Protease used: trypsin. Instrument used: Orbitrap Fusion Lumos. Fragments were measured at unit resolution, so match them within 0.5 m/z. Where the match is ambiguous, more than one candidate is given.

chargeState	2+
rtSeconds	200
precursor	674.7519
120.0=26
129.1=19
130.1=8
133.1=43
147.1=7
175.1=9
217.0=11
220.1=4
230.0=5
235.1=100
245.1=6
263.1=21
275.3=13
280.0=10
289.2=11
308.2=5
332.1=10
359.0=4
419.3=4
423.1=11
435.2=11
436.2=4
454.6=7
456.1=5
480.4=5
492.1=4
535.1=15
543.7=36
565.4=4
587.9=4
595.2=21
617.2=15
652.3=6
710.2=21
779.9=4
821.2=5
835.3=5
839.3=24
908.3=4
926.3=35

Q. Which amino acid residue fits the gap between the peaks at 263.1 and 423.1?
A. Delta = 160.0; match: cysteine (C) with carbamidomethylation (residue mass 160.0).

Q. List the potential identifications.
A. DFC[+57.0215]SEDC[+57.0215]C[+57.0215]KK
P(correct): 99%
Lower-ranked matches: none

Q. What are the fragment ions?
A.
| m/z | ion |
|---|---|
| 120.0 | imm. F |
| 129.1 | y(1)-H2O |
| 147.1 | y(1) |
| 235.1 | a(2) |
| 245.1 | b(2)-H2O |
| 263.1 | b(2) |
| 275.3 | y(2) |
| 423.1 | b(3) |
| 435.2 | y(3) |
| 436.2 | y(3) 13C |
| 492.1 | b(4)-H2O |
| 543.7 | y(8)(2+) |
| 595.2 | y(4) |
| 617.2 | y(9)(2+) |
| 710.2 | y(5) |
| 839.3 | y(6) |
| 908.3 | y(7)-H2O |
| 926.3 | y(7) |

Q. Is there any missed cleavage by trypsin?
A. The count is 1, after K9.